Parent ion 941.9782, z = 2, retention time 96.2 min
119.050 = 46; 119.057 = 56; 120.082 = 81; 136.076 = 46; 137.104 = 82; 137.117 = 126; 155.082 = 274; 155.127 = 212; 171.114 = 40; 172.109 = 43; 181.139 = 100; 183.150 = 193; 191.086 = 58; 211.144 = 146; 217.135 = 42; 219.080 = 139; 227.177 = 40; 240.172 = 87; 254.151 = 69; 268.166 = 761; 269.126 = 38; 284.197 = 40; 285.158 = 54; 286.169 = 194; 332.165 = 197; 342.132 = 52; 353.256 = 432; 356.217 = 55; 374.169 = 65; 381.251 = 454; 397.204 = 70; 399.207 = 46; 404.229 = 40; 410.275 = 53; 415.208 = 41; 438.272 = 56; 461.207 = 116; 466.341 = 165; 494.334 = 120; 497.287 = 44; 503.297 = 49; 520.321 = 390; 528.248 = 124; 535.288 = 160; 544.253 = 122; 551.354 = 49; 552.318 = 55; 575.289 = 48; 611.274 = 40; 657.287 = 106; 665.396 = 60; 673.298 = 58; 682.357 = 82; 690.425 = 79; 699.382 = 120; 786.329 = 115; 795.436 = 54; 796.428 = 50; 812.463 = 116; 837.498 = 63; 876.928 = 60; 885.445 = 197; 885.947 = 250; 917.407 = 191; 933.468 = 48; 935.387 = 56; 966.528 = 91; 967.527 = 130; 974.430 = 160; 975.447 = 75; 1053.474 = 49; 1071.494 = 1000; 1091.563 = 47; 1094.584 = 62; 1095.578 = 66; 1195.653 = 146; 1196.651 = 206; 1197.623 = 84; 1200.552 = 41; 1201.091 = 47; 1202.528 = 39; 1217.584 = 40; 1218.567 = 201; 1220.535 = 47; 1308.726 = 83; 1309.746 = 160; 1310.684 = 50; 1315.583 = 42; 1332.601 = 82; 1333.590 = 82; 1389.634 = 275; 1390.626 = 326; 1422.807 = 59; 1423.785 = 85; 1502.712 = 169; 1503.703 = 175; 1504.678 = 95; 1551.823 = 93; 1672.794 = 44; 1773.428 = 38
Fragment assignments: 155.13 [y1 +K(+8)]; 286.17 [y2 +M]; 415.21 [y3 +E]; 544.25 [y4 +E]; 673.30 [y5 +E]; 917.41 [y7 +PF]; 974.43 [y8 +G]; 1071.49 [y9 +P]; 1218.57 [y10 +F]; 1332.60 [y11 +N]; 1389.63 [y12 +G]; 1502.71 [y13 +L]; 1672.79 [y15 +GL]; 885.45 [y16^2 +P]; 211.14 [b2 +LP]; 268.17 [b3 +G]; 381.25 [b4 +L]; 494.33 [b5 +L]; 551.35 [b6 +G]; 665.40 [b7 +N]; 812.46 [b8 +F]; 966.53 [b10 +PG]; 137.12 [y1-H2O]; 397.20 [y3-H2O]; 1053.47 [y9-H2O]; 1200.55 [y10-H2O]; 1315.58 [y11-NH3]; 876.93 [y16-NH3^2]; 795.44 [b8-NH3]; 183.15 [a2]; 240.17 [a3]; 353.26 [a4]; 466.34 [a5]; 933.47 [parent-NH3^2]; 155.08 [PG internal]; 171.11 [GL internal]; 227.18 [LL internal]; 284.20 [GLL internal]; 285.16 [LGN internal]; 374.17 [PFE internal]; 438.27 [PGLLG internal]; 528.25 [PGPFE internal]; 552.32 [PGLLGN internal]; 657.29 [PGPFEE internal]; 120.08 [imm(F)]; 885.95 [y16^2 M+1]; 1390.63 [y12 M+1]; 1503.70 [y13 M+1]
Leading candidate: LPGLLGNFPGPFEEEMK(+8)
Confidence in the match: 99%
Competing matches: n/a
Elemental formula: C81[13C]6H131N17[15N]2O25S
Calculated monoisotopic mass: 1881.9426 Da
Intensity explained: 64%
Bonds covered: 15 of 16
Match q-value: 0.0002
From protein: Acid ceramidase (ASAH1, Q13510)
Protein positions: 101-117
Measured neutral mass: 1881.942 Da

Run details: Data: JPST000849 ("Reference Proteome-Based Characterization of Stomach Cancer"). The biological source of the sample is Homo sapiens. Recorded for this sample: strain: SNU-16; material: cells; health: stomach cancer; fraction: fraction 6. Enzyme: trypsin. The instrument in this experiment was Q Exactive; ions were fragmented by HCD.